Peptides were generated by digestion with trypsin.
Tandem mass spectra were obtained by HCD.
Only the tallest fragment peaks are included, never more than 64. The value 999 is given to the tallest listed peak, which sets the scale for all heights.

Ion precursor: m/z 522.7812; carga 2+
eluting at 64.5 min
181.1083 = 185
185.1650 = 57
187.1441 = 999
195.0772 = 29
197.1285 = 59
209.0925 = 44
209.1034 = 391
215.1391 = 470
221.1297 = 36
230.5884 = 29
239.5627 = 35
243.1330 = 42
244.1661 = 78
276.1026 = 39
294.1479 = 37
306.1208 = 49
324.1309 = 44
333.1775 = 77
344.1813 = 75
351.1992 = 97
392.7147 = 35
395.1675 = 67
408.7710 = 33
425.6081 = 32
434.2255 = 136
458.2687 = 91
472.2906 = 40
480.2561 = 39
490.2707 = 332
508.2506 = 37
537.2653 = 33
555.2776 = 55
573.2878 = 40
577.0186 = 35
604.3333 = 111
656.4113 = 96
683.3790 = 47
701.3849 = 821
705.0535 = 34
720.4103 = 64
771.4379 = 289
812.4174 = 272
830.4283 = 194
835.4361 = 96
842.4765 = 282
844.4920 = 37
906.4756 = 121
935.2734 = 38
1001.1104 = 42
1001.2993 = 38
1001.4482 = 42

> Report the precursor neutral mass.
1043.548 Da. Working: subtract the proton mass 1.00728 from the m/z, then multiply by 2.

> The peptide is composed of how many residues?
The peptide is 10 residues long.

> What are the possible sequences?
- TLEPGLTGEK: almost certain

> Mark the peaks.
y(3) +GEK 333.1775
y(4) +T 434.2255
y(6) +GL 604.3333
y(7) +P 701.3849
y(7)(2+) 351.1992
y(8) +E 830.4283
b(2) +TL 215.1391
b(3) +E 344.1813
y(7)-H2O 683.3790
y(8)-H2O 812.4174
b(2)-H2O 197.1285
a(2) 187.1441
int LE 243.1330
int PGLTGE 555.2776
Looks chimeric with: HADAIM(+15.99)LTR, charge 2, m/z 522.27; its peaks: b(2) 209.1034, b(3) 324.1309, b(4) 395.1675, b(5) 508.2506, y(6) 720.4103, y(7) 835.4361, y(8) 906.4756